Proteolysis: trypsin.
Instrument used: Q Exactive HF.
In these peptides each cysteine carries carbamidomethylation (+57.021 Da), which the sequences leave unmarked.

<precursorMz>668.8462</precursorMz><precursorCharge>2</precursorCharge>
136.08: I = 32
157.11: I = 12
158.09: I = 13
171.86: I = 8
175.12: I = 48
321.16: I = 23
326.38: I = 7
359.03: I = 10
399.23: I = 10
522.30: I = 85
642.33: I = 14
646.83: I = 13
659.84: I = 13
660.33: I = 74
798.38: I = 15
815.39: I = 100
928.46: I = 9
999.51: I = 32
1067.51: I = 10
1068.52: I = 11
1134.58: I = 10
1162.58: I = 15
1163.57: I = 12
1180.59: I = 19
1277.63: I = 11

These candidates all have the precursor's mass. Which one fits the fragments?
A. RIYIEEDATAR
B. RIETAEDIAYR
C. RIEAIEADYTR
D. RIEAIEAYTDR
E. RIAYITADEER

B
The number of matched b and y ions is 4 for A, 9 for B, 5 for C, 5 for D and 4 for E.

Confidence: almost certain
Labelled peaks:
y1	175.12
y4	522.30
y9	1067.51
y10	1180.59
b3	399.23
b7	815.39
b8	928.46
b9	999.51
b10	1162.58
y1-H2O	157.11
y1-NH3	158.09
y2-NH3	321.16
y10-NH3	1163.57
b7-NH3	798.38
a10	1134.58
prec-H2O(2+)	659.84
prec-NH3(2+)	660.33
Y immonium	136.08
y9+i	1068.52